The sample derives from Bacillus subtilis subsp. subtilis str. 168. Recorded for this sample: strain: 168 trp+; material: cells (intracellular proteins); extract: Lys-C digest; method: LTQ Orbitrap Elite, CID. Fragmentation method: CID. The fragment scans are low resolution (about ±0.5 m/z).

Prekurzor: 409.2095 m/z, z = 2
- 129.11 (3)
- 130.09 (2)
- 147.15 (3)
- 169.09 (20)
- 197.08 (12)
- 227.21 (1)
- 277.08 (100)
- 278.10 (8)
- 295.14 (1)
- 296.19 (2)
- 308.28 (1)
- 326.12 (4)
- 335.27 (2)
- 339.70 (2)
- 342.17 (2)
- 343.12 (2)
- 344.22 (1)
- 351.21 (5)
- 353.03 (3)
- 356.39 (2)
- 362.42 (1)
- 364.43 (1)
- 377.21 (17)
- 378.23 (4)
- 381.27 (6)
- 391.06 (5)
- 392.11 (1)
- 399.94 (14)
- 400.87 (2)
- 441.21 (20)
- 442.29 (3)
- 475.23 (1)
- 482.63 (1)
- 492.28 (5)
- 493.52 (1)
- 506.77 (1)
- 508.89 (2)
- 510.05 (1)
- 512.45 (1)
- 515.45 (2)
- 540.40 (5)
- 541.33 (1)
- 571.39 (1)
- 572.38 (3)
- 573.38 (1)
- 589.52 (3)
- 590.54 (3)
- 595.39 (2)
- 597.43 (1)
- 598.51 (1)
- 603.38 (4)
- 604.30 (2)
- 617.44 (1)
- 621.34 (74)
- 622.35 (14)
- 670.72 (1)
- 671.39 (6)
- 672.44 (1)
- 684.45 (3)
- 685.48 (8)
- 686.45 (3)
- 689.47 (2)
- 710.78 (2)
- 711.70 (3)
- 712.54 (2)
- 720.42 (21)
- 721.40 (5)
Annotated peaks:
| m/z | ion |
|---|---|
| 147.15 | y1 |
| 377.21 | y3 |
| 492.28 | y4 |
| 621.34 | y5 |
| 720.42 | y6 |
| 197.08 | b2 |
| 326.12 | b3 |
| 441.21 | b4 |
| 540.40 | b5 |
| 671.39 | b6 |
| 129.11 | y1-H2O |
| 603.38 | y5-H2O |
| 169.09 | a2 |
| 378.23 | y3 iso1 |
| 442.29 | b4 iso1 |
| 541.33 | b5 iso1 |
| 622.35 | y5 iso1 |
| 672.44 | b6 iso1 |
| 721.40 | y6 iso1 |
Plausible peptides:
#1 PVEDVMK, 99%
Modified residues: none | Formula: C35H60N8O12S | Calculated monoisotopic mass: 816.4051 Da | Precursor mass error: -0.8 ppm | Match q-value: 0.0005 | Protein: Glutamyl-tRNA(Gln) amidotransferase subunit C (gatC, O06492) | Organism: Bacillus subtilis | Residues the ladder does not order: none